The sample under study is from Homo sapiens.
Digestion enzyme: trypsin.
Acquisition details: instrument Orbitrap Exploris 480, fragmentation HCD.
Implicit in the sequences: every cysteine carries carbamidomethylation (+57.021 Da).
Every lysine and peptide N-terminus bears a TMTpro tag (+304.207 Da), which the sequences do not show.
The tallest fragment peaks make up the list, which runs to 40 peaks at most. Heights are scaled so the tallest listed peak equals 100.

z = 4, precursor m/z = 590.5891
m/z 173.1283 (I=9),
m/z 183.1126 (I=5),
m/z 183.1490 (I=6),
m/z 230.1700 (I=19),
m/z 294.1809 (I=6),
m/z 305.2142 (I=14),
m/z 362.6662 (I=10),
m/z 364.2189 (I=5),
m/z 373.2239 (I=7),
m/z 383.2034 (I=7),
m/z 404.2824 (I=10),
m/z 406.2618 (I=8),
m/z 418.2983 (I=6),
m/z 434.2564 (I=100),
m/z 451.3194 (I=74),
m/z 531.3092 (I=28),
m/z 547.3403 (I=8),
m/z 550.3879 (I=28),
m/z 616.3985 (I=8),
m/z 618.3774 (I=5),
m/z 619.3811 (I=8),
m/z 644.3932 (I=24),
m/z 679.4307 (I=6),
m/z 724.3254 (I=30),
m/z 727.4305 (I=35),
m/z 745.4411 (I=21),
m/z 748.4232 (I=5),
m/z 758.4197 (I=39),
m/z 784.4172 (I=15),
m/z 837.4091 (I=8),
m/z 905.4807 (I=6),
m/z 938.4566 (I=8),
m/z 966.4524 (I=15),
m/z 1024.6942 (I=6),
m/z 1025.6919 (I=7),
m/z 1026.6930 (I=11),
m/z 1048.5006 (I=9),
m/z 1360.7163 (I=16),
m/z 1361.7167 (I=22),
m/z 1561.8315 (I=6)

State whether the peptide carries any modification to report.
No, nothing to report.

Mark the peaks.
y1 at 451.3194, y2 at 550.3879, y3 at 679.4307, y10++ at 758.4197, b1 at 434.2564, b2 at 531.3092, b3 at 644.3932, b4 at 745.4411, b11++ at 784.4172, b13++ at 905.4807, b4-H2O at 727.4305, a1 at 406.2618, a3 at 616.3985, int PER at 383.2034, int PERPED at 724.3254, whole tag at 305.2142

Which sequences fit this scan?
  EPITVPERPEDLEVK (confidence 99%)